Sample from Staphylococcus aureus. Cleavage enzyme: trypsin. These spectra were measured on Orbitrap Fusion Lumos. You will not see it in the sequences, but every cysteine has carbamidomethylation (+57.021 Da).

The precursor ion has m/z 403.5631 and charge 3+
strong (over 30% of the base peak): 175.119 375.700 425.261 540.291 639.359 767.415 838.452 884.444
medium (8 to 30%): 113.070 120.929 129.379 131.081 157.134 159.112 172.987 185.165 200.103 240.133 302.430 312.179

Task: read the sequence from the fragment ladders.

The precursor at m/z 403.5631, charge 3+, has a neutral mass of 1207.667 Da.

y series, C-terminal end first, starting from the mass of water plus a proton (19.018):
y1 175.119: +156.101 = R
y2 312.179: +137.060 = H
y3 425.261: +113.082 = L/I
y4 540.291: +115.030 = D
y5 639.359: +99.068 = V
y6 767.415: +128.056 = Q
y7 838.452: +71.037 = A
How far from the last y ion to MH+? 370.22 = a gap, left open

Together the steps give {370.22}AQVDLHR, with each open stretch written as its mass. Mass does not tell L from I, so L stands for either.

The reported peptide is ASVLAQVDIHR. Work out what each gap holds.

Gap 370.22 -> ASVL (370.222)
The whole peptide comes to 1207.667 Da, against 1207.667 measured.

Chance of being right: 99%
Peak assignments:
mz,ion
131.081,a2
175.119,y1
200.103,int(AQ)
240.133,b3-H2O
312.179,y2
375.700,y6-NH3^2
425.261,y3
540.291,y4
639.359,y5
767.415,y6
838.452,y7